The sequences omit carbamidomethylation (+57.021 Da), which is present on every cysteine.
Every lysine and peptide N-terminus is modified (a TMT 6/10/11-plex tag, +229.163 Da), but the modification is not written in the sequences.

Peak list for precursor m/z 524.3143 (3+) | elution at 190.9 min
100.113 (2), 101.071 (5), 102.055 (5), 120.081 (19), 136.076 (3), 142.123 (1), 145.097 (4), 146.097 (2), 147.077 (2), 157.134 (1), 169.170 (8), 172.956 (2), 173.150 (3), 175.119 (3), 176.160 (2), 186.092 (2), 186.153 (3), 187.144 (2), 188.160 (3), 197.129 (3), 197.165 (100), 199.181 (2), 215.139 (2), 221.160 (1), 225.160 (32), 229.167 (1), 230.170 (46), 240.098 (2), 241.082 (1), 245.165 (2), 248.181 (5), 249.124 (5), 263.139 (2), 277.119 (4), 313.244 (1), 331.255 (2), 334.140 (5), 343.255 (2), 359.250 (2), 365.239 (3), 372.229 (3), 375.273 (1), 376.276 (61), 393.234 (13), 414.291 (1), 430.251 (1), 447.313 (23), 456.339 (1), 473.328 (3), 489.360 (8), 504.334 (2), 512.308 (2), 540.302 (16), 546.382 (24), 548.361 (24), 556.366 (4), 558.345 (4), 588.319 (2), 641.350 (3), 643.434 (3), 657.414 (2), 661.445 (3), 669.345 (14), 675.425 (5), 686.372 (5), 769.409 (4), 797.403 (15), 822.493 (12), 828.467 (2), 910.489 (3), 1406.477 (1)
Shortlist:
* YFEQLLTAK (0.99)
Modifications: only the fixed ones | Share of listed intensity explained: 47% | Backbone bonds with an ion: 8 of 8 | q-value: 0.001
Identified fragments: immonium Q = 101.07, immonium E = 102.06, immonium F = 120.08, immonium Y = 136.08, whole tag = 230.17, y1-17 = 359.25, a1 = 365.24, y1 = 376.28, b1 = 393.23, y2 = 447.31, a2 = 512.31, b2 = 540.30, y3 = 548.36, a3 = 641.35, y4-18 = 643.43, y4 = 661.45, b3 = 669.35, a4 = 769.41, b4 = 797.40, b5 = 910.49

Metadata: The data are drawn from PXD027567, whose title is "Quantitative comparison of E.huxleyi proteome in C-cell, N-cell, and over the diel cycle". Sampled organism(s): Emiliania huxleyi. Enzymatic digestion was performed using trypsin. Acquisition details: instrument Q Exactive HF, fragmentation HCD.